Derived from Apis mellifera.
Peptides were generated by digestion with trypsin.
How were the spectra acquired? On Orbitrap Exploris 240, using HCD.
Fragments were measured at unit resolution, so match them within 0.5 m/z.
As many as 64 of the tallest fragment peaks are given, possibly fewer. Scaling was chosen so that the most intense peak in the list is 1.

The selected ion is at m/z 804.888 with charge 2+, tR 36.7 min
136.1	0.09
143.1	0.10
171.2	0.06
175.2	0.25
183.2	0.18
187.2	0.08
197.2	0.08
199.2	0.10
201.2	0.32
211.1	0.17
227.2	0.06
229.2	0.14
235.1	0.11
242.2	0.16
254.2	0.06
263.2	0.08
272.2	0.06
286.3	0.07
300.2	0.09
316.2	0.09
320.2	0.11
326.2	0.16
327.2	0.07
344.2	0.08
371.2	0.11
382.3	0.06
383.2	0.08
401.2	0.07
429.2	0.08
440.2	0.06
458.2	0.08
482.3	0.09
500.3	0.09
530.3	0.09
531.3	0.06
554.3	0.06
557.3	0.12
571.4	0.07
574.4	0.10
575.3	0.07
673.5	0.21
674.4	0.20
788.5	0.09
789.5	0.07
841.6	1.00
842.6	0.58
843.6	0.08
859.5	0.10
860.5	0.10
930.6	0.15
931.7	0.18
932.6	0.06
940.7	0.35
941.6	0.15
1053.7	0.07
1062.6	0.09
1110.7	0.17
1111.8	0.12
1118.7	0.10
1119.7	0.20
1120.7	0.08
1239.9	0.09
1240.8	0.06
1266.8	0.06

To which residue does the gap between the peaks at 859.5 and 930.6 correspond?
The gap is 71.1, which matches alanine (A), residue mass 71.0.

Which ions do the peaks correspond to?
y(1) at 175.2, a(2) at 201.2, b(2)-H2O at 211.1, b(2) at 229.2, y(2)-NH3 at 286.3, a(3) at 316.2, b(3)-H2O at 326.2, b(3) at 344.2, y(4)-NH3 at 500.3, b(5)-H2O at 530.3, y(5)-NH3 at 557.3, y(5) at 574.4, y(6) at 673.5, y(7) at 788.5, y(8) at 859.5, y(9) at 930.6, y(11) at 1118.7

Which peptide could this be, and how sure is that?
{"EVDFGMAADVGTLQR": "almost certain, 99%"}

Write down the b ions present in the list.
b2 and b3.

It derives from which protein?
Delta(3,5)-Delta(2,4)-dienoyl-CoA isomerase, mitochondrial (100578624, A0A7M7G9Y0), residues 177 to 191 (shared; other genes: 1).

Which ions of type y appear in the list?
y1, y5, y6, y7, y8, y9 and y11.

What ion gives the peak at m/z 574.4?
The signal at m/z 574.4 corresponds to y(5), namely the last 5 residues (GTLQR), charge 1+.